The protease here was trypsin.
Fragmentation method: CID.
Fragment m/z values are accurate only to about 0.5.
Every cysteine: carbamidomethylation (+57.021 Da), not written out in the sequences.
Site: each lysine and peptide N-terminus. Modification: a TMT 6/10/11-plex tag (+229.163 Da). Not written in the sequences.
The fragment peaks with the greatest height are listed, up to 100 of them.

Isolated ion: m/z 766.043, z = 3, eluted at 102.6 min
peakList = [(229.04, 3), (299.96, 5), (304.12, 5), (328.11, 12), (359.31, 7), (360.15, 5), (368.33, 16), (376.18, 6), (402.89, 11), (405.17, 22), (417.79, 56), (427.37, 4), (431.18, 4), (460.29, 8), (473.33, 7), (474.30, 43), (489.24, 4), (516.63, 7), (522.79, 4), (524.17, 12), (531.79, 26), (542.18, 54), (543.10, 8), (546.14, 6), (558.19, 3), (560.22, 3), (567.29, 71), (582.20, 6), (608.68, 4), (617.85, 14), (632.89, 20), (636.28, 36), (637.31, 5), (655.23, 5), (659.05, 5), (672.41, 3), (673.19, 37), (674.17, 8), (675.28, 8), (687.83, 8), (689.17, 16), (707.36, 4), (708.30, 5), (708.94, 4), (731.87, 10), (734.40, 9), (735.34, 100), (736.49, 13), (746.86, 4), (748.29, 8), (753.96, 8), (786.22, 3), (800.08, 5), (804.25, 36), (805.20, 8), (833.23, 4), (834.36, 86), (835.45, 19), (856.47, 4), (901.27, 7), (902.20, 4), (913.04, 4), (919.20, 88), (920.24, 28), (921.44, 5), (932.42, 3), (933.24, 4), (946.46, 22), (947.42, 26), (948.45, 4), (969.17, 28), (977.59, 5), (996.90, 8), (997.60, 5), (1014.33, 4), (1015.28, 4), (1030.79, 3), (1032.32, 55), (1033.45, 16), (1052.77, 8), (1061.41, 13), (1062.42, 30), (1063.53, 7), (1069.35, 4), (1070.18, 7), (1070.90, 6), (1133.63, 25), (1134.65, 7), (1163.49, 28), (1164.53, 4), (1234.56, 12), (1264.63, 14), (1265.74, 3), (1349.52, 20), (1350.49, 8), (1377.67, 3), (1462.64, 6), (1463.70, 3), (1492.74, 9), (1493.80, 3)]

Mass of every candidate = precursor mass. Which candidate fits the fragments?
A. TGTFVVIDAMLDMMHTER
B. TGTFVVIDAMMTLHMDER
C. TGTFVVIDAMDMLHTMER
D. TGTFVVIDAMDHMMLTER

Answer: A
Ion types: b and y; matched: 31 for A, 23 for B, 23 for C and 23 for D.

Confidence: probable, 90%
Peak annotations:
* 304.12 = y2
* 368.33 = b5 2+
* 402.89 = y6 2+
* 405.17 = y3
* 417.79 = b6 2+
* 474.30 = b7 2+
* 489.24 = b3
* 516.63 = y8 2+
* 524.17 = y4-H2O
* 531.79 = b8 2+
* 542.18 = y4
* 543.10 = y4 13C
* 558.19 = b9-H2O 2+
* 567.29 = b9 2+
* 582.20 = y9 2+
* 617.85 = y10 2+
* 632.89 = b10 2+
* 636.28 = b4
* 637.31 = b4 13C
* 655.23 = y5-H2O
* 673.19 = y5
* 674.17 = y5 13C
* 689.17 = b11 2+
* 707.36 = a5
* 731.87 = y12 2+
* 735.34 = b5
* 736.49 = b5 13C
* 746.86 = b12 2+
* 786.22 = y6-H2O
* 804.25 = y6
* 805.20 = y6 13C
* 834.36 = b6
* 835.45 = b6 13C
* 901.27 = y7-H2O
* 902.20 = y7-H2O 13C
* 919.20 = y7
* 920.24 = y7 13C
* 947.42 = b7
* 948.45 = b7 13C
* 996.90 = b16 2+
* 1014.33 = y8-H2O
* 1032.32 = y8
* 1033.45 = y8 13C
* 1061.41 = b17 2+
* 1062.42 = b8
* 1063.53 = b8 13C
* 1133.63 = b9
* 1134.65 = b9 13C
* 1163.49 = y9
* 1164.53 = y9 13C
* 1234.56 = y10
* 1264.63 = b10
* 1265.74 = b10 13C
* 1349.52 = y11
* 1350.49 = y11 13C
* 1377.67 = b11
* 1462.64 = y12
* 1463.70 = y12 13C
* 1492.74 = b12
* 1493.80 = b12 13C